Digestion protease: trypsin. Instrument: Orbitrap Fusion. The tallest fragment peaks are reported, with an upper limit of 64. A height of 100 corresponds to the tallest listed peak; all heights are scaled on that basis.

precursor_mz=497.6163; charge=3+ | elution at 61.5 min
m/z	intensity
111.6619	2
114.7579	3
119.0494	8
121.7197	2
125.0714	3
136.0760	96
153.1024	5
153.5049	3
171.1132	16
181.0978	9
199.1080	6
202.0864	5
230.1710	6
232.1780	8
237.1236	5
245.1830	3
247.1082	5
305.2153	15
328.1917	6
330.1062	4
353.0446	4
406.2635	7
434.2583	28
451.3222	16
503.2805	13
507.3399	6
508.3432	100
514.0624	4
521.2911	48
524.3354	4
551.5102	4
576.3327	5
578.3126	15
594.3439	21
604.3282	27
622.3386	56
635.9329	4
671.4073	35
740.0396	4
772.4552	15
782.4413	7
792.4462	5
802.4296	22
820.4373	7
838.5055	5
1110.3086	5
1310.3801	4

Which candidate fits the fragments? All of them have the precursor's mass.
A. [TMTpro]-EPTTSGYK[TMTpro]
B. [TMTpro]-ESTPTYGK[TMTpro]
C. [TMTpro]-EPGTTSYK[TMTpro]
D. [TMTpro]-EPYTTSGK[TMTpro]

[TMTpro]-ESTPTYGK[TMTpro], labeled B.

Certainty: 99%
Fragment matches:
immonium Y	136.0760
int TP-CO	171.1132
int TP-H2O	181.0978
int TP	199.1080
intact tag	305.2153
a1	406.2635
b1	434.2583
y1	451.3222
b2-H2O	503.2805
y2	508.3432
b2	521.2911
a3	594.3439
b3-H2O	604.3282
b3	622.3386
y3	671.4073
y4	772.4552
a5	792.4462
b5-H2O	802.4296
b5	820.4373